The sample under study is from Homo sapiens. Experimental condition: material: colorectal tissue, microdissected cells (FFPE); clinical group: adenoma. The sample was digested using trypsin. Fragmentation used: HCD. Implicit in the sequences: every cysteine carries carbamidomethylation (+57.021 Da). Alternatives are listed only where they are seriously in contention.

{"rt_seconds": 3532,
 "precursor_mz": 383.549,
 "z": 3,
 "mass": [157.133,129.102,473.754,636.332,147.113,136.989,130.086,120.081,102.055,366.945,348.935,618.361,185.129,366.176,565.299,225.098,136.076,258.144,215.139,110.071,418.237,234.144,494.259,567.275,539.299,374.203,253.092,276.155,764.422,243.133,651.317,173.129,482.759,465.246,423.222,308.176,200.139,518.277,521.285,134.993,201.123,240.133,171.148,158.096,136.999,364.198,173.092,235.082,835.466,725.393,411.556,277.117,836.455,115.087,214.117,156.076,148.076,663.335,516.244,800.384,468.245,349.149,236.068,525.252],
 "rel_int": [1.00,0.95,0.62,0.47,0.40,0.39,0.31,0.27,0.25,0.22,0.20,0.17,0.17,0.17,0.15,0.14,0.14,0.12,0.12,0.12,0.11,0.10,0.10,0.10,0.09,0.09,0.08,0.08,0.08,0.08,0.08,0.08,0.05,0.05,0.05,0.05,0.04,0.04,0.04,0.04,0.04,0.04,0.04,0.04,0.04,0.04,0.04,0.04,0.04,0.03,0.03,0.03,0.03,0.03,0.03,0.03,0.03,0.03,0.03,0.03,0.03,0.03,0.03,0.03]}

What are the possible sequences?
ALEAKAAAFEK
Confidence: 99%

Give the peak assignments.
immonium E (102.06); immonium F (120.08); y1-H2O (129.10); y1-NH3 (130.09); y1 (147.11); a2 (157.13); b2 (185.13); int(AK) (200.14); int(AAA) (214.12); int(LE-CO) (215.14); int(LE) (243.13); y2-H2O (258.14); y2 (276.16); int(FE) (277.12); y7-NH3++ (374.20); y8++ (418.24); y3 (423.22); y9-H2O++ (473.75); y9++ (482.76); y4 (494.26); y10++ (539.30); y5 (565.30); y6 (636.33); y7 (764.42); y8 (835.47)

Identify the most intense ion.
That's a2 at m/z 157.133, in other words the first 2 residues (AL), charge 1+, minus CO.

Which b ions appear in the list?
b2.

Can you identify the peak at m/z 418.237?
The ion observed at m/z 418.237 is y8++. It represents the last 8 residues (AKAAAFEK), charge 2+.